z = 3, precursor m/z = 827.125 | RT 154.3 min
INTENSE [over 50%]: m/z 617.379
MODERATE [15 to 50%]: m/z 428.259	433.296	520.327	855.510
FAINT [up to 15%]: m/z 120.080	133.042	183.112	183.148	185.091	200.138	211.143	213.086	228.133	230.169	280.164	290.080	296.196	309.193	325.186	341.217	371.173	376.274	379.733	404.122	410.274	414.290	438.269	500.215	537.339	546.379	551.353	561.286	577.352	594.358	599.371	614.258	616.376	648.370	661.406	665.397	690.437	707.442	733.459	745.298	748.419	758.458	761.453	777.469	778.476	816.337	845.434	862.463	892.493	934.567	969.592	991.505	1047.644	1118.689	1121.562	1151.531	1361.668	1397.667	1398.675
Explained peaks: 376.27 [y1 +K(+229.16)], 433.30 [y2 +G], 520.33 [y3 +S], 617.38 [y4 +P], 309.19 [y4^2], 748.42 [y5 +M], 862.46 [y6 +N], 991.51 [y7 +E], 1151.53 [y8 +C(+57.02)], 1361.67 [y10 +PL], 228.13 [b2 +LN], 341.22 [b3 +L], 438.27 [b4 +P], 551.35 [b5 +I], 665.40 [b6 +N], 778.48 [b7 +I], 934.57 [b9 +VG], 1047.64 [b10 +L], 1118.69 [b11 +A], 599.37 [y4-H2O], 845.43 [y6-NH3], 648.37 [b6-NH3], 761.45 [b7-NH3], 200.14 [a2], 410.27 [a4], 183.15 [int LP-CO], 185.09 [int PS], 211.14 [int LP], 290.08 [int C(+57.02)E], 325.19 [int NLP], 371.17 [int PLC(+57.02)], 404.12 [int C(+57.02)EN], 500.22 [int PLC(+57.02)E], 537.34 [int PINIV], 594.36 [int PINIVG], 614.26 [int PLC(+57.02)EN], 745.30 [int PLC(+57.02)ENM], 133.04 [imm. C(cam)], 230.17 [whole tag]
Plausible peptides:
* LNLPINIVGLAPLC(+57.02)ENMPSGK(+229.16) 99%
Chemical formula: C107[13C]4H188N27[15N]O31S2 | Calculated monoisotopic mass: 2478.3541 Da | Cleavages seen: 17 of 20 | From protein: Cytosol aminopeptidase (LAP3, A0ABI7ZES9) | Residues: 340-360

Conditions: Species: Felis catus. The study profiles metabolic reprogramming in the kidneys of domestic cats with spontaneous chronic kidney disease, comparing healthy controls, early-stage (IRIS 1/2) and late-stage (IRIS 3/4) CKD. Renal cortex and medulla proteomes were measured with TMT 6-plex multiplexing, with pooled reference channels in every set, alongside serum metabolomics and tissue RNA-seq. Experimental condition: material: kidney cortex. Peptides were produced with trypsin as the protease. Analysis was carried out on Orbitrap Fusion Lumos.